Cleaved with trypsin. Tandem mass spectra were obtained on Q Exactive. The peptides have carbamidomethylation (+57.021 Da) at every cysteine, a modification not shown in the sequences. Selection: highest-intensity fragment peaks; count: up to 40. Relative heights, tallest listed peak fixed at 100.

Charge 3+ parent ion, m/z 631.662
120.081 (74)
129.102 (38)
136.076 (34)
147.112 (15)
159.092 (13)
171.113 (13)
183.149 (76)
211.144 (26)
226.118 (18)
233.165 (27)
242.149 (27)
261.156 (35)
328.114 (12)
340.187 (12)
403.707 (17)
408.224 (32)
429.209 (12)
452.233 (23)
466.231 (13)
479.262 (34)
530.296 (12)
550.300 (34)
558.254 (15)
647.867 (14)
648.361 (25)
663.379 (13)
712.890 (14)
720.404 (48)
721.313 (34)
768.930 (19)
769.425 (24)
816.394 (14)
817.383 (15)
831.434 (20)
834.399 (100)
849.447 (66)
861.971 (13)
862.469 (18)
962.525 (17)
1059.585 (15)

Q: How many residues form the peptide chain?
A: 17 residues in total.

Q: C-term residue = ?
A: Lysine, i.e. K.

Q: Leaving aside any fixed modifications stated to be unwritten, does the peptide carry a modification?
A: The answer is no.

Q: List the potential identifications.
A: GENKEYLPIEGLAAFNK
Match confidence: 0.99

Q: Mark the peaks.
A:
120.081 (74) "immonium F"
129.102 (38) "y1-H2O"
136.076 (34) "immonium Y"
147.112 (15) "y1"
159.092 (13) "?"
171.113 (13) "int(GL)"
183.149 (76) "int(LP-CO)"
211.144 (26) "int(LP)"
226.118 (18) "?"
233.165 (27) "?"
242.149 (27) "int(GLA)"
261.156 (35) "y2"
328.114 (12) "?"
340.187 (12) "int(PIE)"
403.707 (17) "?"
408.224 (32) "y3"
429.209 (12) "b4"
452.233 (23) "?"
466.231 (13) "b8(2+)"
479.262 (34) "y4"
530.296 (12) "y10(2+)"
550.300 (34) "y5"
558.254 (15) "b5"
647.867 (14) "?"
648.361 (25) "?"
663.379 (13) "y6"
712.890 (14) "?"
720.404 (48) "y7"
721.313 (34) "b6"
768.930 (19) "?"
769.425 (24) "?"
816.394 (14) "b7-H2O"
817.383 (15) "b7-NH3"
831.434 (20) "y8-H2O"
834.399 (100) "b7"
849.447 (66) "y8"
861.971 (13) "?"
862.469 (18) "?"
962.525 (17) "y9"
1059.585 (15) "y10"

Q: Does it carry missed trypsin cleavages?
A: Yes: after K4 (1 in all).